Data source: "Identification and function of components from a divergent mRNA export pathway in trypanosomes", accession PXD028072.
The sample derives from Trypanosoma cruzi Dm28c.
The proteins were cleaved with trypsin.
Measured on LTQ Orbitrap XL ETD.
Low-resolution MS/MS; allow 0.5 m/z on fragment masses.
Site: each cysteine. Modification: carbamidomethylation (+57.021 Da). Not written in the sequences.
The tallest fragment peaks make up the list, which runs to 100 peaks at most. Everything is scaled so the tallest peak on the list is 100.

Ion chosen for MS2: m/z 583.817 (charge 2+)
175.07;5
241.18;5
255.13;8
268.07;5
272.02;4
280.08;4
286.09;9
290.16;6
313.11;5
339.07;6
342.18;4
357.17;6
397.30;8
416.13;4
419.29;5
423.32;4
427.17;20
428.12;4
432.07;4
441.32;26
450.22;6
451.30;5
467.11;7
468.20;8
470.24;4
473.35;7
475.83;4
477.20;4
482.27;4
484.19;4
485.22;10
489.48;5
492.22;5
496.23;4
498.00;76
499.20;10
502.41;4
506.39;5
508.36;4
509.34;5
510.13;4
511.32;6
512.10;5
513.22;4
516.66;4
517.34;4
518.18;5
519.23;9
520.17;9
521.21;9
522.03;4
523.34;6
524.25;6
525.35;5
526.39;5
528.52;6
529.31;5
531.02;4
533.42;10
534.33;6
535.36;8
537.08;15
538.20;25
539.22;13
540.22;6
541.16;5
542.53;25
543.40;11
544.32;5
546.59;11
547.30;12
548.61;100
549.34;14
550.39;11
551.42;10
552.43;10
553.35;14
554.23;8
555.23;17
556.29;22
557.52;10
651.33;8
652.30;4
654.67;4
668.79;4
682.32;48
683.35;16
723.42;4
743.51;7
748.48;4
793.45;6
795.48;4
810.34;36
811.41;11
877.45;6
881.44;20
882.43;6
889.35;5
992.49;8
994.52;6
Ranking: {"TALAQLAAHDR": "98%"}
Modified residues: none
Chemical formula: C49H83N17O16
Matched intensity: 36%
Bonds covered: 8 of 10
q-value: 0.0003
Species: Trypanosoma cruzi
Residues the ladder does not order: L6-A8
What each peak is: 175.07 is y1, 268.07 is b3-H2O, 286.09 is b3, 290.16 is y2, 339.07 is b4-H2O, 357.17 is b4, 427.17 is y3, 428.12 is y3 M+1, 441.32 is y8 2+, 468.20 is b5-NH3, 485.22 is b5, 498.00 is y9 2+, 533.42 is y10 2+, 651.33 is b7-H2O, 682.32 is y6, 683.35 is y6 M+1, 723.42 is b8-NH3, 810.34 is y7, 811.41 is y7 M+1, 877.45 is b9, 881.44 is y8, 882.43 is y8 M+1, 992.49 is b10, 994.52 is y9